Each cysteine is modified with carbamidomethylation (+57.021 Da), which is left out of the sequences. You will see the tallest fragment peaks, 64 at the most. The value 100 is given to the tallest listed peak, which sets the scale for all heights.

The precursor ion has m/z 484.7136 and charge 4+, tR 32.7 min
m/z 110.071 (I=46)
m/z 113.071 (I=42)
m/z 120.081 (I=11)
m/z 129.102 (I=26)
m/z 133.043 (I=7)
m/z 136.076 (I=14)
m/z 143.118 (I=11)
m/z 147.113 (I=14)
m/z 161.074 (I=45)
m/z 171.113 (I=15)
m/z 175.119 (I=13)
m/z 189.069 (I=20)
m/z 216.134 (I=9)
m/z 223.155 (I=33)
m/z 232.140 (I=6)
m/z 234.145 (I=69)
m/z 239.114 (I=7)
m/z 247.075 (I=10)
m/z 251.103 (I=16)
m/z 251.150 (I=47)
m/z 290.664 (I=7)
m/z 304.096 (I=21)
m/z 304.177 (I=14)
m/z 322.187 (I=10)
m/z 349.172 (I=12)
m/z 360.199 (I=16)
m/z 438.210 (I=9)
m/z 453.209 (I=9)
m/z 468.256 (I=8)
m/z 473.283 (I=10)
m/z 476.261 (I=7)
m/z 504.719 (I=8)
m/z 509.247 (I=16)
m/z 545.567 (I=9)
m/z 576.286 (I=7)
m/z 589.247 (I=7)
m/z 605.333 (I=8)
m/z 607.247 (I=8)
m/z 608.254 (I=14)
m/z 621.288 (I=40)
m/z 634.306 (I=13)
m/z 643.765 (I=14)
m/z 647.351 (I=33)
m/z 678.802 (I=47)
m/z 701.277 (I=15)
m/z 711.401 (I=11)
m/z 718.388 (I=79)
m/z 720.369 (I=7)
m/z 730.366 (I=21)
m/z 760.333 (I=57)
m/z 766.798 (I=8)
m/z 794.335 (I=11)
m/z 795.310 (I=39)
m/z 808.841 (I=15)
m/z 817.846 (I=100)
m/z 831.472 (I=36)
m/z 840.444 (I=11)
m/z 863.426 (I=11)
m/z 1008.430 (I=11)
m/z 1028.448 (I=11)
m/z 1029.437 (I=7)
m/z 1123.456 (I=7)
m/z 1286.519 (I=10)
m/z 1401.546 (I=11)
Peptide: LGMDYDGRPHCGLDDSK - confident
Mods: only the fixed ones | Molecular formula: C79H122N24O29S2 | Monoisotopic mass: 1934.8251 Da | Error: +0.1 ppm | Matched intensity: 44% | Protein match: 3'-5' exoribonuclease 1 (ERI1, Q8IV48) | Protein positions: 284-300 | Species: Homo sapiens
Assigned peaks: {"147.113": "y1", "234.145": "y2", "349.172": "y3", "634.306": "y6", "794.335": "y7", "1028.448": "y9", "621.288": "y11^2", "678.802": "y12^2", "760.333": "y13^2", "817.846": "y14^2", "545.567": "y14^3", "589.247": "y15^3", "608.254": "y16^3", "171.113": "b2", "129.102": "y1-H2O", "216.134": "y2-H2O", "808.841": "y14-H2O^2", "143.118": "a2", "304.096": "internal-GMD", "110.071": "imm H", "133.043": "imm C(cam)", "136.076": "imm Y"}

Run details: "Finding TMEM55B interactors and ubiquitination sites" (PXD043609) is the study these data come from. Source organism: Homo sapiens. Conditions of this sample: strain: U2OS; material: cells; genotype: overexpression of TMEM55B-GFP; extract: GFP immunoprecipitation, gel bands. Digestion protease: trypsin. The fragmentation method was HCD, and the measurements were made on Orbitrap Fusion Lumos.